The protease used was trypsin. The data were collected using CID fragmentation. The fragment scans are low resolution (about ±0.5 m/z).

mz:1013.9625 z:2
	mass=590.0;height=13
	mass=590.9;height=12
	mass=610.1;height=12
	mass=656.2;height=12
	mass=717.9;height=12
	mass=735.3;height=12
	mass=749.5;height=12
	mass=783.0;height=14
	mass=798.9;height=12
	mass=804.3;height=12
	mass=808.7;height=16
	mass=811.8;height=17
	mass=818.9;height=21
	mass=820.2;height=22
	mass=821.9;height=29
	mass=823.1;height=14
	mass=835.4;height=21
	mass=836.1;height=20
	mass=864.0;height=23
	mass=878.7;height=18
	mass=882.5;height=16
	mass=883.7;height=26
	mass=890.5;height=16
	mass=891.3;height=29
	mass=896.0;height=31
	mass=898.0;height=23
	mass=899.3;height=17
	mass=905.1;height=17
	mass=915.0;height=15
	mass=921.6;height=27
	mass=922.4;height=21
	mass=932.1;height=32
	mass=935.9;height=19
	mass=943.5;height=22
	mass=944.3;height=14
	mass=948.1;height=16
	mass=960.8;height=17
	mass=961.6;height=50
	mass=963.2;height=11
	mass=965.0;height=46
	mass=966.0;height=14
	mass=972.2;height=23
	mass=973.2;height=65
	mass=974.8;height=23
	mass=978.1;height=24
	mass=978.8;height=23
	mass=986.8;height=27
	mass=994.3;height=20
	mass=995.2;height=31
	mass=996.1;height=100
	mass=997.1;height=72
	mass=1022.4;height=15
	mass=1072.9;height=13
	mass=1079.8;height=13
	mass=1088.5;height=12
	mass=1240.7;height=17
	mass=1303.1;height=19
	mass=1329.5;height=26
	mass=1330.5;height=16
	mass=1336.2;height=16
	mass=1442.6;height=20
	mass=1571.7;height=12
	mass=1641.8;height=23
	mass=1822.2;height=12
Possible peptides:
1) ANSLAQLGSYTGEGESDEAK | 0.90
Mods: none
Theoretical neutral mass: 2025.9127 Da
Matched intensity: 11%
Backbone bonds with an ion: 5 of 19
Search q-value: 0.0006
Measured neutral mass: 2025.910 Da
Order not fixed by the main ion series: A1-L4, A5-Q6, G8-Y10, T11-E13, G14-K20
Assignments:
mz,ion
735.3,y7+
1022.4,y10+
1329.5,y13+
1442.6,y14+
1641.8,y16+
1088.5,b11-H2O+
921.6,y18++ or y9+
1330.5,y13+ iso1